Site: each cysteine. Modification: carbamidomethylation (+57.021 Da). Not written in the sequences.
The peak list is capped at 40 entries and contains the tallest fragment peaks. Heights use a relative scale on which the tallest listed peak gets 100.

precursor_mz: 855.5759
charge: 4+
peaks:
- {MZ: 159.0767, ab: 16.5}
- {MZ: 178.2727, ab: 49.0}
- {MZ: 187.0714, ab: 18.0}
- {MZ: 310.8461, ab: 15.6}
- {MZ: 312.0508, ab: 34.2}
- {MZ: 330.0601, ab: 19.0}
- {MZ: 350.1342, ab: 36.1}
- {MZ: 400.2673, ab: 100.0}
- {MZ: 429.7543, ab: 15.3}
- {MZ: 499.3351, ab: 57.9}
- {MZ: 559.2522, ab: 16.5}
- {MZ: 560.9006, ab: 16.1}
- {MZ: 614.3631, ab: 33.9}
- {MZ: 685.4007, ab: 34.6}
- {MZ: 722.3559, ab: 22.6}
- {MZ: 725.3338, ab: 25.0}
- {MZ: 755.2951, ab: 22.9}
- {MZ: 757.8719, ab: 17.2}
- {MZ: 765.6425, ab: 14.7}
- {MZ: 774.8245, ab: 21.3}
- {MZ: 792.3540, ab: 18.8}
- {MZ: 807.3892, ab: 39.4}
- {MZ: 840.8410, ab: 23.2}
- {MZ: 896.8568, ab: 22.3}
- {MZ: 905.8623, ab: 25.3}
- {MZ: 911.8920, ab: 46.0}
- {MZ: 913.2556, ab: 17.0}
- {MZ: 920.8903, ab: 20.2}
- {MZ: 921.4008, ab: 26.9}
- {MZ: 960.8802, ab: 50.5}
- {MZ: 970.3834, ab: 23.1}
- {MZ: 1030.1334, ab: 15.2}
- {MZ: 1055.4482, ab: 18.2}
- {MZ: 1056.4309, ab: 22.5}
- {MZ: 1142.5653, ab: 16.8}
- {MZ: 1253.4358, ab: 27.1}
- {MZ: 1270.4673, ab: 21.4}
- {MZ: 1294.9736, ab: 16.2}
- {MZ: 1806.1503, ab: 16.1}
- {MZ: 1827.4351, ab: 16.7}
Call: unknown
Measured neutral mass: 3418.274 Da

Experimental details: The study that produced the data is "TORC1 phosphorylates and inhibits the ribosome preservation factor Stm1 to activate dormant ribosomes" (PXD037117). The study covers Saccharomyces cerevisiae and Homo sapiens. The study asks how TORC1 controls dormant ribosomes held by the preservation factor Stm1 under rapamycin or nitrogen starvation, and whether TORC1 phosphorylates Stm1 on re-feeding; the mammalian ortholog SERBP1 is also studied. Recorded for this sample: extract: phosphopeptides (Fe(III)-IMAC enrichment). Mass spectrometer used: Orbitrap Fusion Lumos.